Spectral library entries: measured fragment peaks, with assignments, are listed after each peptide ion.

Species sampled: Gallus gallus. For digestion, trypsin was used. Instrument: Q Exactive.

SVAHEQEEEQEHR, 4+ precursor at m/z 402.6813
m/z:102.055, int:212, ion:imm. E / m/z:110.072, int:141, ion:imm. H / m/z:114.091, int:59 / m/z:129.090, int:114 / m/z:143.096, int:45 / m/z:147.101, int:33
m/z:157.096, int:98 / m/z:159.113, int:499, ion:a2 / m/z:175.119, int:248, ion:y1 / m/z:181.107, int:55 / m/z:185.099, int:67 / m/z:187.110, int:48, ion:b2
m/z:192.077, int:42 / m/z:209.104, int:144 / m/z:241.078, int:39 / m/z:272.172, int:51 / m/z:276.626, int:42 / m/z:312.178, int:136, ion:y2
m/z:338.149, int:57, ion:int. AHE / m/z:390.569, int:41 / m/z:441.221, int:93, ion:y3 / m/z:450.861, int:76, ion:y10 3+ / m/z:460.783, int:97 / m/z:466.204, int:43, ion:int. AHEQ
m/z:470.262, int:51 / m/z:474.539, int:75, ion:y11 3+ / m/z:511.316, int:370 / m/z:516.291, int:36 / m/z:524.791, int:49 / m/z:534.258, int:44
m/z:536.824, int:46 / m/z:545.827, int:81 / m/z:554.833, int:999 / m/z:559.818, int:43 / m/z:569.278, int:82, ion:y4 / m/z:595.247, int:55
m/z:598.252, int:33, ion:y9-H2O 2+ / m/z:698.323, int:70, ion:y5 / m/z:724.290, int:35 / m/z:934.547, int:37
Confidence: 99%

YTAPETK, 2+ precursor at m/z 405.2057
m/z:110.072, int:32 / m/z:113.071, int:36 / m/z:119.050, int:54 / m/z:129.099, int:99 / m/z:131.081, int:53 / m/z:136.076, int:999, ion:imm. Y
m/z:141.086, int:48 / m/z:145.093, int:19 / m/z:147.092, int:98 / m/z:159.078, int:43 / m/z:169.096, int:38, ion:int. AP / m/z:175.103, int:42
m/z:192.102, int:269 / m/z:199.106, int:32, ion:int. PE-CO / m/z:227.103, int:91, ion:int. PE / m/z:230.124, int:80 / m/z:237.123, int:230, ion:a2 / m/z:248.157, int:283, ion:y2
m/z:265.118, int:57, ion:b2 / m/z:280.129, int:17, ion:int. APE-H2O / m/z:294.179, int:20 / m/z:298.139, int:32, ion:int. APE / m/z:310.140, int:22, ion:int. PET-H2O / m/z:318.144, int:28, ion:b3-H2O
m/z:328.150, int:82, ion:int. PET / m/z:346.166, int:17 / m/z:359.192, int:44, ion:y3-H2O / m/z:377.200, int:29, ion:y3 / m/z:381.192, int:20 / m/z:399.190, int:33, ion:int. TAPE
m/z:438.234, int:41 / m/z:442.266, int:39 / m/z:456.245, int:43, ion:y4-H2O / m/z:474.256, int:384, ion:y4 / m/z:525.267, int:48 / m/z:527.283, int:42, ion:y5-H2O
m/z:545.293, int:240, ion:y5 / m/z:646.340, int:189, ion:y6 / m/z:653.325, int:101 / m/z:656.324, int:23
Confidence: 99%

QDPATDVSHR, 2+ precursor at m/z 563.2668
m/z:102.054, int:97 / m/z:110.071, int:162, ion:imm. H / m/z:126.067, int:64 / m/z:129.100, int:295 / m/z:141.103, int:145 / m/z:147.109, int:104
m/z:155.082, int:72 / m/z:169.108, int:226 / m/z:173.096, int:79 / m/z:175.119, int:325, ion:y1 / m/z:181.065, int:148 / m/z:198.087, int:274
m/z:199.073, int:102 / m/z:201.118, int:69 / m/z:216.100, int:143, ion:a2 / m/z:217.119, int:79 / m/z:226.094, int:437 / m/z:227.067, int:133, ion:b2-NH3
m/z:244.101, int:259 / m/z:270.142, int:75 / m/z:272.173, int:65 / m/z:304.163, int:77 / m/z:324.119, int:172, ion:b3-NH3 / m/z:385.170, int:99, ion:int. DPAT
m/z:399.211, int:186, ion:y3 / m/z:432.718, int:241, ion:y8-H2O 2+ / m/z:441.726, int:626, ion:y8 2+ / m/z:449.741, int:291 / m/z:489.209, int:84 / m/z:498.246, int:696
m/z:542.215, int:125 / m/z:545.753, int:69 / m/z:552.770, int:90 / m/z:554.263, int:480, ion:precursor-H2O 2+ / m/z:613.306, int:256, ion:y5 / m/z:714.354, int:500, ion:y6
m/z:785.391, int:294, ion:y7 / m/z:801.419, int:136 / m/z:882.444, int:999, ion:y8 / m/z:898.476, int:220
Confidence: 99%

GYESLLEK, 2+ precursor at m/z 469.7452
m/z:102.055, int:56, ion:imm. E / m/z:110.072, int:11 / m/z:120.078, int:15 / m/z:130.084, int:45, ion:y1-NH3 / m/z:136.076, int:744, ion:imm. Y / m/z:147.110, int:109, ion:y1
m/z:173.129, int:31, ion:int. SL-CO / m/z:175.118, int:14 / m/z:193.097, int:999, ion:a2 / m/z:199.107, int:51 / m/z:201.122, int:59, ion:int. SL / m/z:215.139, int:18, ion:int. LE-CO
m/z:217.082, int:35, ion:int. ES / m/z:221.092, int:125, ion:b2 / m/z:227.175, int:16, ion:int. LL / m/z:240.134, int:36 / m/z:243.134, int:39, ion:int. LE / m/z:258.145, int:130, ion:y2-H2O
m/z:276.155, int:142, ion:y2 / m/z:312.156, int:101, ion:int. ESL-H2O / m/z:314.210, int:30, ion:int. SLL / m/z:330.166, int:91, ion:int. ESL / m/z:389.240, int:123, ion:y3 / m/z:397.245, int:21
m/z:415.255, int:21 / m/z:425.240, int:20 / m/z:443.250, int:39, ion:int. ESLL / m/z:502.328, int:44, ion:y4 / m/z:589.356, int:143, ion:y5 / m/z:700.388, int:79, ion:y6-H2O
m/z:718.398, int:242, ion:y6
Confidence: 99%